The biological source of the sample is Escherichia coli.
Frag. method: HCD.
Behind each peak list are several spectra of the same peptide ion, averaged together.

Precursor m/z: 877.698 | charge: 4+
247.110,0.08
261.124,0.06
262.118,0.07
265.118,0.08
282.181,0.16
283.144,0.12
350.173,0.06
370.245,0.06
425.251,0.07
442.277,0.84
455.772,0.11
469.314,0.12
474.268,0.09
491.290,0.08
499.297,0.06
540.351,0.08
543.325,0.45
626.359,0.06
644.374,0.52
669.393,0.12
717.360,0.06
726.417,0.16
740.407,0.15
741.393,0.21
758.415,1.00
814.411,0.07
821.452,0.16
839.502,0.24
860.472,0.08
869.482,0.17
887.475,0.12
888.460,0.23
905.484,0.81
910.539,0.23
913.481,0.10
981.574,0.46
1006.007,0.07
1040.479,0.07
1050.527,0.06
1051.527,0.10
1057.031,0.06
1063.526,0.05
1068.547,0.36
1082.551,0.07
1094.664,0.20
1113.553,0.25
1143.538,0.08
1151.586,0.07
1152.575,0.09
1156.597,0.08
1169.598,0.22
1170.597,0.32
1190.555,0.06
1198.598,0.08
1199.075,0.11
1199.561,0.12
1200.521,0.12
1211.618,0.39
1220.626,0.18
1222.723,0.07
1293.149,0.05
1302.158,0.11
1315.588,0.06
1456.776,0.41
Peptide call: KQLVAEGIAAIQC[Carbamidomethyl]GAFHN[Deamidated]TTGGLTYFNTTPLGR (99%)
Modifications: carbamidomethylation on C13 and deamidation on N18
Calculated mass: 3506.7616 Da
Matched intensity: 79%
Organism: Escherichia coli
Order taken from the database: K1-L3, G14-T19, T20-G22, P30-R33
Peak assignments: internal-TY-H2O (247.110) | internal-FN (262.118) | internal-TY (265.118) | b(3) (370.245) | y(4)-NH3 (425.251) | y(4) (442.277) | b(9)++ (455.772) | b(4) (469.314) | b(10)++ (491.290) | b(5) (540.351) | y(5) (543.325) | y(6)-H2O (626.359) | y(6) (644.374) | b(6) (669.393) | b(7) (726.417) | y(7)-H2O (740.407) | y(7)-NH3 (741.393) | y(7) (758.415) | b(8) (839.502) | y(8)-H2O (887.475) | y(8)-NH3 (888.460) | y(8) (905.484) | b(9) (910.539) | b(10) (981.574) | b(19)++ (1006.007) | y(9)-H2O (1050.527) | y(9)-NH3 (1051.527) | y(20)++ (1063.526) | y(9) (1068.547) | b(11) (1094.664) | b(22)++ (1113.553) | y(21)++ (1143.538) | y(10)-H2O (1151.586) | y(10)-NH3 (1152.575) | y(10) (1169.598) | y(10) isotope (1170.597) | b(24)-H2O++ (1211.618) | b(24)++ (1220.626) | b(12) (1222.723) | b(25)-H2O++ (1293.149) | b(25)++ (1302.158)